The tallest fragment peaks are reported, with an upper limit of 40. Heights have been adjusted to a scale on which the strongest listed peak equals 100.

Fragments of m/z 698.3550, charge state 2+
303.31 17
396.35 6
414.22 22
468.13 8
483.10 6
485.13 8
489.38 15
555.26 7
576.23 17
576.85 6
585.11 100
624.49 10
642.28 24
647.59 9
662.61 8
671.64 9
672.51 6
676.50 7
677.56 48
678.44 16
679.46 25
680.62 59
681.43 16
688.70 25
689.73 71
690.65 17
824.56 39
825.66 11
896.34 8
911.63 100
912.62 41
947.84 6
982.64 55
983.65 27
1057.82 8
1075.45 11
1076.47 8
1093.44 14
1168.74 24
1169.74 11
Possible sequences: {"LNWASFSTGEKR": "80%", "INWASFSTGEKR": "20%"}
Peak identities, assuming the first: y2 = 303.31, b3-18 = 396.35, b3 = 414.22, y4 = 489.38, b5-17 = 555.26, y10^2+ = 585.11, y6 = 677.56, y6 isotope = 678.44, prec-18^2+ = 689.73, y7 = 824.56, y7 isotope = 825.66, y8 = 911.63, y8 isotope = 912.62, y9 = 982.64, y9 isotope = 983.65, y10 = 1168.74, y10 isotope = 1169.74

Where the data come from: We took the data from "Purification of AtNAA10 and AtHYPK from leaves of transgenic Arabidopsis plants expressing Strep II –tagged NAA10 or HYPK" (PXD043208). Sample species: Arabidopsis thaliana. The sample: material: leaf; time: 6 weeks after germination; medium: soil, short-day; extract: Strep-Tactin XT affinity pull-down eluate. Enzymatic digestion was performed using trypsin. Data were collected with CID fragmentation on Q Exactive HF. The fragment scans are low resolution (about ±0.5 m/z).